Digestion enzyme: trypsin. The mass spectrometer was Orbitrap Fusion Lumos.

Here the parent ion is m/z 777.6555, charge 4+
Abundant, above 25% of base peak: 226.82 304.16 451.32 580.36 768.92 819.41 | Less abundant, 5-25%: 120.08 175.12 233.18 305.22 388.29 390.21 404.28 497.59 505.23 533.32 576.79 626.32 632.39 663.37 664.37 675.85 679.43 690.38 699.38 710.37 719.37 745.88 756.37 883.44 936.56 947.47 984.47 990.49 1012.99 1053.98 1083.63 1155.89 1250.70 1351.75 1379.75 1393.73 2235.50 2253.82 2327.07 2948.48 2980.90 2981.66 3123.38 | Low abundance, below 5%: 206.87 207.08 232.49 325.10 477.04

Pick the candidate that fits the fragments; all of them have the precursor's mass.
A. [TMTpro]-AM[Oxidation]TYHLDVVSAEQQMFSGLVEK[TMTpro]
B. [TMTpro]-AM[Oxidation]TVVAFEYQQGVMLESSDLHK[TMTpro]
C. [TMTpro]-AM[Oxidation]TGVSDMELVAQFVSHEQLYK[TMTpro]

The answer is A. How many b and y ions does each candidate match? 13 for A, 1 for B and 1 for C.

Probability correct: 0.99
Interpreted peaks:
y1 451.32
y2 580.36
y3 679.43
y6 936.56
y7 1083.63
b7²⁺ 576.79
b8²⁺ 626.32
b9²⁺ 675.85
b10²⁺ 719.37
b12²⁺ 819.41
b13²⁺ 883.44
b14²⁺ 947.47
b15²⁺ 1012.99
b10-H2O²⁺ 710.37
b11-H2O²⁺ 745.88
imm(F) 120.08
whole tag 305.22